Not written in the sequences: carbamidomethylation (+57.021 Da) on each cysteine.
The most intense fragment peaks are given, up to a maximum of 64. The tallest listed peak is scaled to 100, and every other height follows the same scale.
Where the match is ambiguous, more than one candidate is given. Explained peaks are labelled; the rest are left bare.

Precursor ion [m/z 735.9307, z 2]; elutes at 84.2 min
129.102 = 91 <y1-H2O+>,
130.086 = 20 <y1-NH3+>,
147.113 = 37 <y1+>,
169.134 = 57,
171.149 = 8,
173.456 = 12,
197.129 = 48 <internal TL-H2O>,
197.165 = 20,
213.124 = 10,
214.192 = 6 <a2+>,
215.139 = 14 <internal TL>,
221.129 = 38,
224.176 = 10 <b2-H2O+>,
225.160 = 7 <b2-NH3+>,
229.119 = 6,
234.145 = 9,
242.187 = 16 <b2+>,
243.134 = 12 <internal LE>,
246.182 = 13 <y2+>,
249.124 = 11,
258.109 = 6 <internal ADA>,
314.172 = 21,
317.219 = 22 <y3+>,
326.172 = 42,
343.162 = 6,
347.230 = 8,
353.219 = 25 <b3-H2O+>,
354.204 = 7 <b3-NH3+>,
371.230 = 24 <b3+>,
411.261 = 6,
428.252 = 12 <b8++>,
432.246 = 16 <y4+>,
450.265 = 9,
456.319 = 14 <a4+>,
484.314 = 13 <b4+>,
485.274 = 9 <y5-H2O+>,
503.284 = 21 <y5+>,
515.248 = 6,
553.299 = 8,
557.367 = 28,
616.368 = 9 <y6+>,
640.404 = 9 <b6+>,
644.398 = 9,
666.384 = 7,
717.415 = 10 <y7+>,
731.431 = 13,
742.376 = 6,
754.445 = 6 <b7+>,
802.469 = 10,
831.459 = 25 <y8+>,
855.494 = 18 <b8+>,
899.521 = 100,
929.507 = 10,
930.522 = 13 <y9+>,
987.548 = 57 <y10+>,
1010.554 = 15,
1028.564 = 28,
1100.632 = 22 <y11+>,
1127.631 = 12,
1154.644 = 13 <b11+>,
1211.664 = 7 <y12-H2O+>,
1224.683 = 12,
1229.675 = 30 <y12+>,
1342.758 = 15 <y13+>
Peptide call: KLEIGVNTLADAVK
Match confidence: 99%
Runners-up: nothing close
PTMs: none; Chemical formula: C65H115N17O21; Precursor error: +1.0 ppm; Bond coverage: 13 of 13; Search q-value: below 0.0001; Protein match: Chaperonin GroEL (groEL, Q8R5X7); Measured neutral mass: 1469.847 Da; Residues whose order the peaks leave open: none
Probable second peptide in the scan: TFPVEPASSPLLSK (2+), giving 234.145 = y2+, 249.124 = b2+, 347.230 = y3+, 557.367 = y5+, 644.398 = y6+, 731.431 = y7+, 742.376 = b7+, 802.469 = y8+, 899.521 = y9+, 1028.564 = y10+, 1127.631 = y11+, 1224.683 = y12+

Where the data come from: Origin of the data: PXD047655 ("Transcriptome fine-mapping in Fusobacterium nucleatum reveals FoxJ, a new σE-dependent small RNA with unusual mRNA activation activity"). Sample species: Fusobacterium nucleatum subsp. nucleatum ATCC 23726. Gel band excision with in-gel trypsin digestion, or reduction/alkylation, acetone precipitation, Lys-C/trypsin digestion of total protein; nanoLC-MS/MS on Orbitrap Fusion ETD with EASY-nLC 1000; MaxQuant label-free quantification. Experimental condition: strain: ATCC 23726; material: cells; genome: NZ_CP028109.1. The sample was digested using trypsin. The fragmentation method was HCD, and the measurements were made on Orbitrap Fusion.